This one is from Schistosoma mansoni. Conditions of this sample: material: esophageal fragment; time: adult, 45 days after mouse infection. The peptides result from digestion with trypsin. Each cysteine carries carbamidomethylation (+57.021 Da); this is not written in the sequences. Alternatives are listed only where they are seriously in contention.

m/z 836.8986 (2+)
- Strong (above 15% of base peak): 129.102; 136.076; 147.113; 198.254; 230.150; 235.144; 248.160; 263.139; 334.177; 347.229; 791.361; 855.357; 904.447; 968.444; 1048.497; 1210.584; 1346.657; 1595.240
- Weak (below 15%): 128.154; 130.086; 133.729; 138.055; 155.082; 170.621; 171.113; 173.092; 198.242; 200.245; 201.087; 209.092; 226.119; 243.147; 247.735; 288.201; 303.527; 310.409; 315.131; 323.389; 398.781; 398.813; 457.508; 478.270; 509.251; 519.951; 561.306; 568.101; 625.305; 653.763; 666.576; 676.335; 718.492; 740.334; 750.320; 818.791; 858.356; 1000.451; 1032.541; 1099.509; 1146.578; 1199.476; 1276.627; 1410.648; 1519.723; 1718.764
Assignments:
147.113,y1
248.160,y2
347.229,y3
478.270,y4
625.305,y5
740.334,y6
855.357,y7
968.444,y8
1210.584,y10
1410.648,y12
263.139,b2
334.177,b3
1048.497,b9
129.102,y1-H2O
130.086,y1-NH3
230.150,y2-H2O
561.306,y5-CH4SO
676.335,y6-CH4SO
791.361,y7-CH4SO
904.447,y8-CH4SO
1032.541,y9-CH4SO
1146.578,y10-CH4SO
1346.657,y12-CH4SO
235.144,a2
171.113,internal VA
173.092,internal AE-CO
201.087,internal AE
243.147,internal NK
315.131,internal AEN
136.076,imm(Y)
Best candidate: YVAENKLDDM[Oxidation]MVTK
Confidence in the match: probable
Theoretical neutral mass: 1671.7848 Da
Precursor error: -1.3 ppm
Intensity explained: 74%
Backbone bonds with an ion: 11 of 13
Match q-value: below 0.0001
Residues the ladder does not order: Y1-V2, N5-K6